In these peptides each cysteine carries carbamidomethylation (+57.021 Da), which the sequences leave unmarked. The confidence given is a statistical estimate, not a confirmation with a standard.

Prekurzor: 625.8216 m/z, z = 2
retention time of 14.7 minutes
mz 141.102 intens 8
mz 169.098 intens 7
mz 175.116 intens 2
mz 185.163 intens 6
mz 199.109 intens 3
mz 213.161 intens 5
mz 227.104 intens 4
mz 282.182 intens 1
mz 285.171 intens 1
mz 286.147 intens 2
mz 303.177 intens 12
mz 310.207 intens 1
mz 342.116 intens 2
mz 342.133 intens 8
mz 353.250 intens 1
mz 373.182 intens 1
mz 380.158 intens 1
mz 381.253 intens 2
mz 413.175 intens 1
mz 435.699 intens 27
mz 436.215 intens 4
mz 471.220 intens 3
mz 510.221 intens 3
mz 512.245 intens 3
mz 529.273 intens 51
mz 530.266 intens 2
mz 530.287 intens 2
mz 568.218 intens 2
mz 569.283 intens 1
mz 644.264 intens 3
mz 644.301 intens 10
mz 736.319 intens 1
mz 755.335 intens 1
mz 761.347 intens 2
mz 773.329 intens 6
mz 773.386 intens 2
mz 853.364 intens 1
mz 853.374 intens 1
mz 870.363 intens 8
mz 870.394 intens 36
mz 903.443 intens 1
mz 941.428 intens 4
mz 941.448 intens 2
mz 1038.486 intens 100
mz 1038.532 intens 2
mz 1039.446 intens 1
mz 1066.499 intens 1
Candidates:
1. LVPAPEDPEQR, near certain
Molecular formula: C54H87N15O19; Precursor mass error: -1.3 ppm; Share of listed intensity explained: 86%; Order not shown by the fragments: P8-E9
Fragment assignments:
internal-PA-CO	141.102
internal-PA	169.098
y1	175.116
a2	185.163
internal-PE-CO	199.109
b2	213.161
internal-PE	227.104
y2-NH3	286.147
y2	303.177
b3	310.207
b4	381.253
y7++	435.699
y8++	471.220
internal-PAPED	510.221
y4-NH3	512.245
y4	529.273
y10++	569.283
y5	644.301
y6-H2O	755.335
y6	773.329
y7-NH3	853.364
y7	870.394
y8	941.428
y9	1038.486

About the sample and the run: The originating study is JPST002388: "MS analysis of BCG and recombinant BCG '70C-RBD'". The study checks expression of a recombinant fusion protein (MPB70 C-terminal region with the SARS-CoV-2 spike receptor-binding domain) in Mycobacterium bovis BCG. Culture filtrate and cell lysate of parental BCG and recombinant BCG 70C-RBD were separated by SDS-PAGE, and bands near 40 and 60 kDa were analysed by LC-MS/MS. Experimental condition: organism: Mycobacterium bovis BCG; medium: Sauton medium; extract: SDS-PAGE gel band, in-gel trypsin digest. The protease used was trypsin. Tandem mass spectra were obtained on TripleTOF 5600.